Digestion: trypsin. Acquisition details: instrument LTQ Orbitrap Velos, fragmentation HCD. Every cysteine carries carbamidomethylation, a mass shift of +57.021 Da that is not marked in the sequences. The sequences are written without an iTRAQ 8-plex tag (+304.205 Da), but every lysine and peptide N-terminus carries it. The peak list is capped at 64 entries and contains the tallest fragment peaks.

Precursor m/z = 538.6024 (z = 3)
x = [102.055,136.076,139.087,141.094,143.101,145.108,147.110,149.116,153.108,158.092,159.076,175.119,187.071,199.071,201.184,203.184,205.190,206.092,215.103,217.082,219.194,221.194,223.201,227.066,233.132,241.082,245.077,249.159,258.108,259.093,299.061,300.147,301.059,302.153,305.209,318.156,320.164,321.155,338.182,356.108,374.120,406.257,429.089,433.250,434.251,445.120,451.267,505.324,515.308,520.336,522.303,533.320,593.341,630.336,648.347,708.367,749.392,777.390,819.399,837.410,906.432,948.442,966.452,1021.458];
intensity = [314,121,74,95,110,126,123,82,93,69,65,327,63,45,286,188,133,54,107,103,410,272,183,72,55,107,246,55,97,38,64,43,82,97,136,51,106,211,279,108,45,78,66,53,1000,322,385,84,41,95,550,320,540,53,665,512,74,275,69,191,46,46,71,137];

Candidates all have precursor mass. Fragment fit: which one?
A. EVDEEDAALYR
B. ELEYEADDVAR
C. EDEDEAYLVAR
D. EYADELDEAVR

Candidate A, EVDEEDAALYR. Matched b and y ions by option: 14 for A, 2 for B, 2 for C and 2 for D.

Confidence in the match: 99%
Fragment assignments: 434.251 = b1; 648.347 = b3; 522.303 = y4; 593.341 = y5; 708.367 = y6; 451.267 = y3; 175.119 = y1; 533.320 = b2; 102.055 = imm. E; 338.182 = y2; 777.390 = b4; 245.077 = int DE; 321.155 = y2-NH3; 837.410 = y7; 1021.458 = b6; 305.209 = tag ion; 136.076 = imm. Y; 356.108 = int DEE-H2O; 215.103 = int VD; 241.082 = int EE-H2O; 217.082 = int DE-CO; 258.108 = int DAA; 505.324 = a2; 406.257 = a1; 749.392 = a4; 227.066 = int DE-H2O; 966.452 = y8; 819.399 = y7-H2O; 158.092 = y1-NH3; 159.076 = int DA-CO; 187.071 = int DA; 433.250 = y3-H2O; 630.336 = b3-H2O; 948.442 = y8-H2O; 906.432 = b5; 374.120 = int DEE; 515.308 = b2-H2O; 259.093 = int EE